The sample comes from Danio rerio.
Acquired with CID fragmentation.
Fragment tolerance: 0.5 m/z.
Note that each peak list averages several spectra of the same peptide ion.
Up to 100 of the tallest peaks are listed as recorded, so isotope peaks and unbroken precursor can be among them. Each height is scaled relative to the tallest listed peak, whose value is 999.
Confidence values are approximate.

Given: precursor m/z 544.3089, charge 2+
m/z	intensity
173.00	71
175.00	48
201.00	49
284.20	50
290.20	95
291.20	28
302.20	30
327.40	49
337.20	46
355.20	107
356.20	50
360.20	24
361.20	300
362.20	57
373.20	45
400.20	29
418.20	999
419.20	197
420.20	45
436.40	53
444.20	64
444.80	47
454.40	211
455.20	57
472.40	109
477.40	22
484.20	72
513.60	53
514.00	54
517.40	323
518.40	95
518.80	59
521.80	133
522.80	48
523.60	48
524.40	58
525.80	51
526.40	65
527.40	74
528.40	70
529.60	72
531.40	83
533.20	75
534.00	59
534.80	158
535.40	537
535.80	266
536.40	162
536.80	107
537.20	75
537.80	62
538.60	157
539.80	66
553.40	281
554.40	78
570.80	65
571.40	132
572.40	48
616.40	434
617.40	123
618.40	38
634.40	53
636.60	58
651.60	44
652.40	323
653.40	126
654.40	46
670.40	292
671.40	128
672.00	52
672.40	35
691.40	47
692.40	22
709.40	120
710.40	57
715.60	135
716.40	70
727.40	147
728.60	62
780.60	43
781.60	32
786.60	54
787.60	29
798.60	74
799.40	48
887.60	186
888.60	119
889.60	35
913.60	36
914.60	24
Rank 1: SITAVVVGADR - 0.99
Matched intensity: 66%
Bonds covered: 9 of 10
Identified fragments: 284.20 b3-H2O, 290.20 y2, 302.20 b3, 355.20 b4-H2O, 361.20 y3, 362.20 y3 isotope, 373.20 b4, 400.20 y4-H2O, 418.20 y4, 419.20 y4 isotope, 454.40 b5-H2O, 455.20 b5-H2O isotope, 472.40 b5, 517.40 y5, 518.40 y5 isotope, 535.40 precursor-H2O++, 553.40 b6-H2O, 554.40 b6-H2O isotope, 571.40 b6, 572.40 b6 isotope, 616.40 y6, 617.40 y6 isotope, 652.40 b7-H2O, 653.40 b7-H2O isotope, 670.40 b7, 671.40 b7 isotope, 709.40 b8-H2O, 710.40 b8-H2O isotope, 715.60 y7, 716.40 y7 isotope, 727.40 b8, 728.60 b8 isotope, 780.60 b9-H2O, 786.60 y8, 787.60 y8 isotope, 798.60 b9, 799.40 b9 isotope, 887.60 y9, 888.60 y9 isotope, 913.60 b10, 914.60 b10 isotope